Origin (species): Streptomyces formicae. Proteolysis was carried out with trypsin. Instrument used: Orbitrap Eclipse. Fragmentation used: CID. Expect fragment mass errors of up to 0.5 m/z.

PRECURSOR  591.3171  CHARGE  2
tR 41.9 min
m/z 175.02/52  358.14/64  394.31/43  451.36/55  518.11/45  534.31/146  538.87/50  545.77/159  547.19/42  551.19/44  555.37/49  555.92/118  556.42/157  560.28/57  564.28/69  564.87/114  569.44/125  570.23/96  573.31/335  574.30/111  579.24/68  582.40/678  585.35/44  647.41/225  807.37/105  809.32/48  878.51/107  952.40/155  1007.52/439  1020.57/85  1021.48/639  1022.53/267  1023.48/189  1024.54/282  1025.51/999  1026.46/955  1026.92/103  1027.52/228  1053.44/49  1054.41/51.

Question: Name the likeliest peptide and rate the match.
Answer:
  (+304.21)-GTALC(+57.02)AER, 0.99

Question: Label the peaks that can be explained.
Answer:
prec-H2O^2 582.40
b7 1007.52
b4 647.41
b3 534.31
b6 878.51
b5 807.37
y3-NH3 358.14
y1 175.02
y4-NH3 518.11

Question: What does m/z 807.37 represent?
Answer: The peak at m/z 807.37 belongs to b5, i.e. the first 5 residues (GTALC), charge 1+.

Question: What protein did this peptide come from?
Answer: cAMP-binding proteins-catabolite gene activator and regulatory subunit of cAMP-dependent protein kinase (KY5_2744, A0A291Q809), residues 172 to 179.